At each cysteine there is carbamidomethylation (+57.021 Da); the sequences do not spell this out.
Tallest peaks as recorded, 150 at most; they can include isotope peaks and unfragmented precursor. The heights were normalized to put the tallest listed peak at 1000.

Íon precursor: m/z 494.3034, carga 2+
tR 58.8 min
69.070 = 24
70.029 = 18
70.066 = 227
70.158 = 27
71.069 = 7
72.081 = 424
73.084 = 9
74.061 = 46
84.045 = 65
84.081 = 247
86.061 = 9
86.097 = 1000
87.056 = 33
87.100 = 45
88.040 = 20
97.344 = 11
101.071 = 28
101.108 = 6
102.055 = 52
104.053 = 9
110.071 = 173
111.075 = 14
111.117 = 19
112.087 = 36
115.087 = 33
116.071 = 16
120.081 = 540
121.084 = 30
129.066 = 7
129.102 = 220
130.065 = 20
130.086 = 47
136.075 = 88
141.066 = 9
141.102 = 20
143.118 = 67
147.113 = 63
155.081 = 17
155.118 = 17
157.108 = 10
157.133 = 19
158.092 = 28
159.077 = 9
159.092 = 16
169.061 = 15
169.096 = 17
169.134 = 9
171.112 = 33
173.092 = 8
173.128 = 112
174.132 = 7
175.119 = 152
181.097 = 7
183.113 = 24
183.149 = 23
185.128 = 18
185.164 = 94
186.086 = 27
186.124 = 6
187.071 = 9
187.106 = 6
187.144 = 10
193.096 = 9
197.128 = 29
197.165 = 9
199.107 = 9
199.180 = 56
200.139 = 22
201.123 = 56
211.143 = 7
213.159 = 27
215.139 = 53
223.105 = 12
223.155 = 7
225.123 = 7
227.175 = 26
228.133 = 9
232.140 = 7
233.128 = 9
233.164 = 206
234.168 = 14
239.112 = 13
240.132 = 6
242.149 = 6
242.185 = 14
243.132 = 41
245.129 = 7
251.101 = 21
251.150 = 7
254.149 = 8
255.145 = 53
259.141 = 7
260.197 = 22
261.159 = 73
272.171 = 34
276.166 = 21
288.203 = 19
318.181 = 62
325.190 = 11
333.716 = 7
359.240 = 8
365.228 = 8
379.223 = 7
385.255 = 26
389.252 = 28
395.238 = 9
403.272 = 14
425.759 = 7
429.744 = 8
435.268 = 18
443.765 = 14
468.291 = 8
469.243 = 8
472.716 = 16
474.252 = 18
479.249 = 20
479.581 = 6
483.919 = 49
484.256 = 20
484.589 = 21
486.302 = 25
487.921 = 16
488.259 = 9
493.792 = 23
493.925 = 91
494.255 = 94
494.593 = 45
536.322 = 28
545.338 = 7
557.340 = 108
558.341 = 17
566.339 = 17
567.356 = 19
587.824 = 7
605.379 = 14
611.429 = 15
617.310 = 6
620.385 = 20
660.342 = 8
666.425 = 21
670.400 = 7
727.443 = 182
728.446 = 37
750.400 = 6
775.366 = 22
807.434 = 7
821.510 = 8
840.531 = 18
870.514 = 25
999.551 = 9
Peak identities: 175.12 y1 +R, 272.17 y2 +P, 385.26 y3 +L, 486.30 y4 +T, 557.34 y5 +A, 727.44 y7 +GI, 840.53 y8 +L, 261.16 b2 +FL, 318.18 b3 +G, 157.11 y1-H2O, 158.09 y1-NH3, 255.15 y2-NH3, 468.29 y4-H2O, 233.16 a2, 143.12 int(LG-CO), 155.08 int(AT-H2O), 157.13 int(IA-CO), 171.11 int(LG), 173.09 int(AT), 183.15 int(LP-CO), 185.13 int(IA), 187.14 int(TL-CO), 197.13 int(TL-H2O), 211.14 int(LP), 215.14 int(TL), 242.15 int(GIA), 70.07 imm(P), 74.06 imm(T), 86.10 imm(L/I), 112.09 imm(R-NH3), 120.08 imm(F), 71.07 imm(P) M+1, 87.10 imm(L/I) M+1, 121.08 imm(F) M+1, 234.17 a2 M+1, 558.34 y5 M+1, 728.45 y7 M+1
Candidate sequences:
1. FLGIATLPR (secure)
PTMs: none
Formula: C47H78N12O11
Calculated mass: 986.5913 Da
Precursor mass error: +1.0 ppm
Matched intensity: 49%
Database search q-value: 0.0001
Observed mass: 986.592 Da

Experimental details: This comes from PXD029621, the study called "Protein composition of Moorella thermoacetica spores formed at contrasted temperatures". Sample species: Moorella thermoacetica ATCC 39073. Experimental condition: strain: ATCC 39073; material: spores; treatment: sporulation at 55 °C; medium: meat liver agar; extract: total spore protein extract. Digestion enzyme: trypsin. The mass spectrometer used was Exactive Plus, with HCD as the fragmentation method.